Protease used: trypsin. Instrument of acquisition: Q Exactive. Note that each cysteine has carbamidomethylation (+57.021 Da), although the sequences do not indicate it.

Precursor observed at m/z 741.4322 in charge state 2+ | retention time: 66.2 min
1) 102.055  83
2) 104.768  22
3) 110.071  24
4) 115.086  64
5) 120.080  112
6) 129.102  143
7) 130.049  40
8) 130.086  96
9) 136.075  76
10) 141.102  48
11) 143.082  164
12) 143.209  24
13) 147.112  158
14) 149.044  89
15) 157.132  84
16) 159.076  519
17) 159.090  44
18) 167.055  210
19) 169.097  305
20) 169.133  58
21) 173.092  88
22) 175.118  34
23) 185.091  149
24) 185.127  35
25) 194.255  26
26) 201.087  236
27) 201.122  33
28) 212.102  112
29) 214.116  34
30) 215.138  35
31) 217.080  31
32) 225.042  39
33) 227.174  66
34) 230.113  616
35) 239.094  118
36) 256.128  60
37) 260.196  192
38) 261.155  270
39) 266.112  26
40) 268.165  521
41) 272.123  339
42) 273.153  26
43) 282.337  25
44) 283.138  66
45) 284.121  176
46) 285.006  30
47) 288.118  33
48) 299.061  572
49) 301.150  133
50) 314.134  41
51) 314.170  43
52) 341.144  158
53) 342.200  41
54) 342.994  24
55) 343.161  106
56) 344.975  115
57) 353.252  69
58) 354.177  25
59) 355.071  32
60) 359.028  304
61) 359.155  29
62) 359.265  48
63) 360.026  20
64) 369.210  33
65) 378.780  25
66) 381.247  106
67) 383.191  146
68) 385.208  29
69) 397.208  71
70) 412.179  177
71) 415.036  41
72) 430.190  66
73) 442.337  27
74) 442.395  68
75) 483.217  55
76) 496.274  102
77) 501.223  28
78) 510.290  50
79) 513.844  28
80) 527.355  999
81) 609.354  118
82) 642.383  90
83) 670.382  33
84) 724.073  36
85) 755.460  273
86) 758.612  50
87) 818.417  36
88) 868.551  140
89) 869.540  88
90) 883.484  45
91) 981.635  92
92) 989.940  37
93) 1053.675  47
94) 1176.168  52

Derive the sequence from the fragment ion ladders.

Precursor m/z = 741.4322, charge = 2+, neutral mass = 1480.850 Da.

y-ion ladder, read starting at the C-terminus, from H2O plus a proton (19.018):
y1 147.112: +128.094 = K
y2 260.196: +113.084 = L/I
y3 359.265: +99.069 = V
y5 527.355: +168.090 = a gap, perhaps A + P
y6 642.383: +115.028 = D
y7 755.460: +113.077 = L/I
y8 868.551: +113.091 = L/I
y9 981.635: +113.084 = L/I
From the final y ion to the whole peptide (MH+): 500.22 = unidentified residues

b series, N-terminal residue first, counted from a proton (1.007):
b2 159.076: +158.069 = a gap, perhaps A + S, or G + T
b3 230.113: +71.037 = A
b4 301.150: +71.037 = A
b5 430.190: +129.040 = E
b6 501.223: +71.033 = A

Result: [158.069 Da]AAEALLLD[168.090 Da]VLK, incomplete where a mass is shown. Read L as L or I.

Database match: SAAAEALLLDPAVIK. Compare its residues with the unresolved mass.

158.069 = SA (calculated 158.069)
168.090 = PA (calculated 168.090)
Its calculated mass is 1480.850 Da, and the precursor gives 1480.850.

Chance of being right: 99%
Ions assigned: y1 147.112 | y2 260.196 | y3 359.265 | y5 527.355 | y6 642.383 | y7 755.460 | y8 868.551 | y9 981.635 | b2 159.076 | b3 230.113 | b4 301.150 | b5 430.190 | b6 501.223 | y1-18 129.102 | y1-17 130.086 | b3-18 212.102 | b4-18 283.138 | b5-18 412.179 | b6-18 483.217 | a4 273.153 | int AAA 214.116 | int PAV 268.165 | int AAE 272.123 | int DPA 284.121 | int EAL 314.170 | int LLD 342.200 | int AAAE 343.161 | int PAVI 381.247 | int DPAV 383.191 | int AEAL 385.208 | int LDPA 397.208 | immonium E 102.055